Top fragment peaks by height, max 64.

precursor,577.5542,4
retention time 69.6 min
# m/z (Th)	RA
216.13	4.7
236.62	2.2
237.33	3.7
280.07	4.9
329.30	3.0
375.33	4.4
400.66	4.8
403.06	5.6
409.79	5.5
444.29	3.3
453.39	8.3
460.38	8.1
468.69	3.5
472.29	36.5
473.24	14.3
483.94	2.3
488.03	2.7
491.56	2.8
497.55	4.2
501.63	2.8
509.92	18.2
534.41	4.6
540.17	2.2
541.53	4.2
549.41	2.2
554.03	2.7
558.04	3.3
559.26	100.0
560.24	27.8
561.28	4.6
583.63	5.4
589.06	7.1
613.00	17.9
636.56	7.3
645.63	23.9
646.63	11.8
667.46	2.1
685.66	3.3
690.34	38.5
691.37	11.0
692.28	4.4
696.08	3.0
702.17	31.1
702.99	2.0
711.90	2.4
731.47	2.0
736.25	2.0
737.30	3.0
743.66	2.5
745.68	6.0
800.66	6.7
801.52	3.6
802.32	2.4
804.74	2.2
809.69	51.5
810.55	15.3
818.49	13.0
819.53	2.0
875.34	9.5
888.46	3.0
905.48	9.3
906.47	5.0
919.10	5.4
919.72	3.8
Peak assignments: {"375.33": "y3 +AER", "472.29": "y4 +P", "559.26": "y5 +S", "690.34": "y6 +M", "818.49": "y7 +Q", "905.48": "y8 +S", "453.39": "y8²⁺", "460.38": "b8²⁺", "702.17": "b13²⁺", "809.69": "b15²⁺ +SQ", "875.34": "b16²⁺ +M", "613.00": "b17³⁺ +S", "509.92": "b9²⁺ or y9²⁺", "645.63": "y12²⁺ or b12²⁺", "473.24": "y4 13C", "560.24": "y5 13C", "819.53": "y7 13C", "906.47": "y8 13C"}
Candidates, best first:
- VHHFLGLDVSAILSQMSPAER (high, 99%)
PTMs: none | Share of listed intensity explained: 68% | Bonds covered: 7 of 20 | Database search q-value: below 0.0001 | Source protein: Protein translocase subunit SecA (secA, U1GM93) | Organism: Cutibacterium granulosum | Neutral mass: 2306.188 Da

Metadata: Sample from Cutibacterium granulosum DSM 20700. The proteins underwent trypsin digestion. Instrument: Orbitrap Fusion Lumos, CID. The fragment scans are low resolution (about ±0.5 m/z).